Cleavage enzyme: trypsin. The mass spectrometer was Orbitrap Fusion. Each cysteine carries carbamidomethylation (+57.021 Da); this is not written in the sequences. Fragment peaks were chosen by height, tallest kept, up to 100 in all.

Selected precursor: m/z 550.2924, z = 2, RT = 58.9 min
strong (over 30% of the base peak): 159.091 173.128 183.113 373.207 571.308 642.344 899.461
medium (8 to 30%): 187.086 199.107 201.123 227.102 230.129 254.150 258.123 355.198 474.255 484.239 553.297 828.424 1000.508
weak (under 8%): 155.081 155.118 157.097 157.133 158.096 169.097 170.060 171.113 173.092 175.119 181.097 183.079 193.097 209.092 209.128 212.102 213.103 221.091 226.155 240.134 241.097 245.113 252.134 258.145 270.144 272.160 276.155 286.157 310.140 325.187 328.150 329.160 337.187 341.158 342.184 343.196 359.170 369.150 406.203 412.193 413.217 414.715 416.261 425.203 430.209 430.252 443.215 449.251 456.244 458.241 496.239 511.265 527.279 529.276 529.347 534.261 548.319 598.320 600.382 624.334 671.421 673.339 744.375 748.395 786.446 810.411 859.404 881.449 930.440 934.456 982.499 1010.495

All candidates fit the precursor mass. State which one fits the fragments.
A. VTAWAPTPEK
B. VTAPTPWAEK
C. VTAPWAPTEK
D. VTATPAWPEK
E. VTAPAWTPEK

A - VTAWAPTPEK. The counts of b and y ions that match are 14 for A, 7 for B, 8 for C, 8 for D and 9 for E.

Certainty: 0.99
Identified fragments: y3 at 373.207; y5 at 571.308; y6 at 642.344; b2-H2O at 183.113; y8 at 899.461; a2 at 173.128; imm W at 159.091; y7 at 828.424; b3-H2O at 254.150; int. AW at 258.123; b2 at 201.123; y5-H2O at 553.297; int. AW-CO at 230.129; int. PE at 227.102; y9 at 1000.508; int. PT at 199.107; y4 at 474.255; y3-H2O at 355.198; int. TAW at 359.170; int. TAWA at 430.209; int. AWA at 329.160; int. PTPE at 425.203; y2 at 276.155; y6-H2O at 624.334; int. TA at 173.092; int. PT-CO at 171.113; y4-H2O at 456.244; y7-NH3^2 at 406.203; b3 at 272.160; int. APT at 270.144; y2-H2O at 258.145; b5 at 529.276; int. PT-H2O at 181.097; b4 at 458.241; int. TA-H2O at 155.081; int. TAW-H2O at 341.158; y7^2 at 414.715; int. TPE-H2O at 310.140; int. APT-H2O at 252.134; int. AP at 169.097; y9-H2O at 982.499; y8-H2O at 881.449; y5^2 at 286.157; y7-H2O at 810.411; int. PE-H2O at 209.092; b5-H2O at 511.265; int. TPE at 328.150